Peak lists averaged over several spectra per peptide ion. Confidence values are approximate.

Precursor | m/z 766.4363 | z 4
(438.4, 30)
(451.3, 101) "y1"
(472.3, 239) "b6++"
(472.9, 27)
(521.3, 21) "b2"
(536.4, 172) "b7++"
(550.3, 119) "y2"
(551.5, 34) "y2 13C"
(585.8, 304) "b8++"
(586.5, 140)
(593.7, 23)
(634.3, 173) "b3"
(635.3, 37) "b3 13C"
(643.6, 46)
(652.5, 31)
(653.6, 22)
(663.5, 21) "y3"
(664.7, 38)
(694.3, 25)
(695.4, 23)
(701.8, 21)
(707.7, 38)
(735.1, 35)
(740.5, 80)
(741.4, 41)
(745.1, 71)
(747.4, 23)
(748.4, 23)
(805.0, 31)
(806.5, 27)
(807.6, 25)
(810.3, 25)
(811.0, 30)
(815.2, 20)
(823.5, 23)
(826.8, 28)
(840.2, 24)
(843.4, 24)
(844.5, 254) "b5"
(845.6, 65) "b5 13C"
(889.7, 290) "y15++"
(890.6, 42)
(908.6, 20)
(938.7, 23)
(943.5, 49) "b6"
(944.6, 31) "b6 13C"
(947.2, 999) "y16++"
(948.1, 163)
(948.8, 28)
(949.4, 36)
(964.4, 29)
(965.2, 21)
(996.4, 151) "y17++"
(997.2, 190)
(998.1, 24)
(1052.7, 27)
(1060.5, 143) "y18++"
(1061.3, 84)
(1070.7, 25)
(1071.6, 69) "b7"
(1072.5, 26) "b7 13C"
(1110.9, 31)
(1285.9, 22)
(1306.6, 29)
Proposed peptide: (+304.21)-SEIPIVQVDPVFEGLDGGVGSLVK(+304.21)
Conf.: firm
Other possibilities: none in contention
Share of listed intensity explained: 65%
Source protein: 5'-adenylylsulfate reductase 2, chloroplastic (APR2, P92981)

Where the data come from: The analysed material came from Arabidopsis thaliana. The spectra were recorded with CID fragmentation. The fragment scans are low resolution (about ±0.5 m/z).